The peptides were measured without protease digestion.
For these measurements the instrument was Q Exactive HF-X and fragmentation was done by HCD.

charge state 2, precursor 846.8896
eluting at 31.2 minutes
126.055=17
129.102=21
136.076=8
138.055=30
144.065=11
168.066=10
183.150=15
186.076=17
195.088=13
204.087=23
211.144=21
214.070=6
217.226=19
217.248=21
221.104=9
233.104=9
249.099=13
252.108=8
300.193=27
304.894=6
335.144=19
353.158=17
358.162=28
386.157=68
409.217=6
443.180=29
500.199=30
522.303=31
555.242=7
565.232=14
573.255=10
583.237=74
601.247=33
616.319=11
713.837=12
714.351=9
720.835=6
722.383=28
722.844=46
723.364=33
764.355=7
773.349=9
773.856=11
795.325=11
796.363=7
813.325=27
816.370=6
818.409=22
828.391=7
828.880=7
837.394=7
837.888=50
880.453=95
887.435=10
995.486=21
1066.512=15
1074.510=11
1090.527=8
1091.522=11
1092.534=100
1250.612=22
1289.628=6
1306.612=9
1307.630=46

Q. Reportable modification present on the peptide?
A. Yes, record cyclisation to pyroglutamate on the N-terminus.

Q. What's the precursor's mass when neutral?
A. M = (m/z − 1.00728) × 2 = 1691.765 Da.

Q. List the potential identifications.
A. [-17.0265]-QHHGGTPDGTAEIRSF, very high, 99%

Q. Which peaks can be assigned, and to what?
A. 195.088 -> int HG, 221.104 -> a2, 249.099 -> b2, 252.108 -> int HGG, 353.158 -> int HGGT, 358.162 -> a3, 386.157 -> b3, 409.217 -> y3, 443.180 -> b4, 500.199 -> b5, 522.303 -> y4, 573.255 -> a6, 583.237 -> b6-H2O, 601.247 -> b6, 713.837 -> y14-H2O++, 720.835 -> b14++, 722.383 -> y6, 722.844 -> y14++, 764.355 -> b15++, 795.325 -> b8-H2O, 813.325 -> b8, 837.888 -> precursor-H2O++, 880.453 -> y8, 995.486 -> y9, 1074.510 -> y10-H2O, 1092.534 -> y10, 1250.612 -> y12, 1289.628 -> y13-H2O, 1307.630 -> y13

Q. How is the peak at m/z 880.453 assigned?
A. Ion: y8. m/z: 880.453. Corresponds to the last 8 residues (GTAEIRSF), charge 1+.

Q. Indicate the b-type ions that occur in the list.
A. b2, b3, b4, b5, b6, b8, b14 and b15.

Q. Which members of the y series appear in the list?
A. y3, y4, y6, y8, y9, y10, y12, y13 and y14.

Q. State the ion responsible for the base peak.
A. At m/z 1092.534: y10, corresponding to the last 10 residues (PDGTAEIRSF), charge 1+.